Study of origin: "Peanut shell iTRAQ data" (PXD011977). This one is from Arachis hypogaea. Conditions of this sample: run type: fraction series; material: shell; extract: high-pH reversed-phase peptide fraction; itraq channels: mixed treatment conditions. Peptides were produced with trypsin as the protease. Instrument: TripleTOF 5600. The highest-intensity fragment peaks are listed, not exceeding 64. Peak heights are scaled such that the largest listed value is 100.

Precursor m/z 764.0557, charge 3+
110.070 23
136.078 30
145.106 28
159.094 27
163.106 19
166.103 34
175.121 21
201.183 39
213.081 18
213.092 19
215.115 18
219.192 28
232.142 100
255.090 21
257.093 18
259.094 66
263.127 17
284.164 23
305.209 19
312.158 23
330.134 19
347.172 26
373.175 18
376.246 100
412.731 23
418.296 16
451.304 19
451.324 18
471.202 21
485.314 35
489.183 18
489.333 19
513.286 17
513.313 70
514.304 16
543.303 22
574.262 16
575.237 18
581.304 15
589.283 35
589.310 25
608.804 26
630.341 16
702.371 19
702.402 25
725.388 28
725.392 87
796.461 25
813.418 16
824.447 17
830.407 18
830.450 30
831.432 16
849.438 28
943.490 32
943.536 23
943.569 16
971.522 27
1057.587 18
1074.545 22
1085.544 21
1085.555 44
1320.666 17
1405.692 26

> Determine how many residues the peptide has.
It contains 17 residues.

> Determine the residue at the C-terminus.
Arginine, R.

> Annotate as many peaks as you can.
[(175.121, "y1 +R"), (232.142, "y2 +G"), (347.172, "y3 +D"), (589.283, "y5 +LE"), (702.371, "y6 +I"), (830.450, "y7 +Q"), (943.536, "y8 +L"), (1074.545, "y9 +M"), (376.246, "b1 +(+304.21)-A"), (513.313, "b2 +H"), (725.388, "b4 +PD"), (824.447, "b5 +V"), (412.731, "b5(2+)"), (971.522, "b6 +F"), (1085.555, "b7 +N"), (608.804, "b8(2+) +M"), (215.115, "y2-NH3"), (813.418, "y7-NH3"), (485.314, "a2"), (796.461, "a5"), (110.070, "immonium H"), (305.209, "whole tag")]

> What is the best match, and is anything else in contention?
(+304.21)-AHPDVFNMMLQILEDGR
Assignment confidence: 99%

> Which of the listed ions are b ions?
b1, b2, b4, b5, b6, b7 and b8.